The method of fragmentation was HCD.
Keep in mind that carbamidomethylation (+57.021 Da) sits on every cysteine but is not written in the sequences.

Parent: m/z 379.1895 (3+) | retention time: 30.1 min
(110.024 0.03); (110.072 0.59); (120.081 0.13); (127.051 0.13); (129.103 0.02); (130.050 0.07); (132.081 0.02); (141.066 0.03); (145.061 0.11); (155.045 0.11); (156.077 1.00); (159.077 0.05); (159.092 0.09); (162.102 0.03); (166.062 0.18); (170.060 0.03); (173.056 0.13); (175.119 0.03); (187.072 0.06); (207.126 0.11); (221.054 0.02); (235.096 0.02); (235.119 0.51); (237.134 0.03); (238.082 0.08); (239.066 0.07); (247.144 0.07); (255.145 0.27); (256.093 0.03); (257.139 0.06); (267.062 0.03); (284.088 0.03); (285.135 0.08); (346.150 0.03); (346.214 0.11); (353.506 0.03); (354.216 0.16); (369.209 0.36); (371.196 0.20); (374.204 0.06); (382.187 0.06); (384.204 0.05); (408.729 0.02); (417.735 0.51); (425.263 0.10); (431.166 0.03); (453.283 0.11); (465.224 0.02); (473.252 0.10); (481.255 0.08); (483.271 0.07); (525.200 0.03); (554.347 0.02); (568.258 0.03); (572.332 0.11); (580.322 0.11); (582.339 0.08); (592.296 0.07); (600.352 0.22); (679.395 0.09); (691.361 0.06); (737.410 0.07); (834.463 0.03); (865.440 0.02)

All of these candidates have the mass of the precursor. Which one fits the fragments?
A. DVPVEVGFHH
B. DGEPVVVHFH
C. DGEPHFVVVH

C; DGEPHFVVVH. Tally of matched b and y ions: 1 for A, 6 for B and 10 for C.

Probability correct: 99%
Assignments: 156.077 (y1), 255.145 (y2), 354.216 (y3), 453.283 (y4), 600.352 (y5), 737.410 (y6), 369.209 (y6^2), 834.463 (y7), 417.735 (y7^2), 173.056 (b2), 237.134 (y2-H2O), 473.252 (y8-H2O^2), 155.045 (b2-H2O), 284.088 (b3-H2O), 145.061 (a2), 159.077 (GE-CO internal), 187.072 (GE internal), 207.126 (PH-CO internal), 235.119 (PH internal), 247.144 (FV internal), 257.139 (HF-CO internal), 285.135 (HF internal), 346.214 (FVV internal), 382.187 (PHF internal), 384.204 (HFV internal), 481.255 (PHFV internal), 483.271 (HFVV internal), 580.322 (PHFVV internal), 679.395 (PHFVVV internal), 110.072 (Imm-H), 120.081 (Imm-F)